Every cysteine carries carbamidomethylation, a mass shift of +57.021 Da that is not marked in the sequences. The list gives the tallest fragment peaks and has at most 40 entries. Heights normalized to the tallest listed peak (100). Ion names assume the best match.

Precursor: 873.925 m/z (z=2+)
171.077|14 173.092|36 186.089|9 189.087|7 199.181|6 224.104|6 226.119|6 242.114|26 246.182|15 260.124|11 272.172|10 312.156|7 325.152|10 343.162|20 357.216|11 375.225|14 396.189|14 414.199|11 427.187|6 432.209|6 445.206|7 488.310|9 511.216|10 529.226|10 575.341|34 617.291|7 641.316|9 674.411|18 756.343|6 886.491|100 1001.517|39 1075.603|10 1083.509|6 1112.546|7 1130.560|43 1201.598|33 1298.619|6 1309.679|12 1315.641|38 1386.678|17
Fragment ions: 171.077: ST-H2O internal, 173.092: b2, 186.089: AN internal, 189.087: ST internal, 242.114: b3-H2O, 246.182: y2, 260.124: b3, 312.156: PDV internal, 343.162: b4-H2O, 357.216: y3-H2O, 375.225: y3, 414.199: b5-H2O, 432.209: b5, 488.310: y4, 529.226: b6-NH3, 575.341: y5, 617.291: b7, 641.316: PDVSIE internal, 674.411: y6, 886.491: y8, 1001.517: y9, 1112.546: y10-H2O, 1130.560: y10, 1201.598: y11, 1298.619: y12-NH3, 1315.641: y12, 1386.678: y13
Top hit: TASTANAEDPDVSIEVK
Estimated probability: 0.99
Elemental formula: C72H119N19O31
Calculated monoisotopic mass: 1745.8319 Da
Matched intensity: 84%
Backbone bonds with an ion: 13 of 16
Protein: Uncharacterized protein (101744752, A0A8R1WGY3)
Species: Bombyx mori
Observed mass: 1745.835 Da

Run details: Source organism: Bombyx mori. Experimental condition: material: whole animal; time: pupa, day 3 post-pupation; stage: pupa. The proteins underwent trypsin digestion. Setup: Orbitrap Exploris 480, HCD.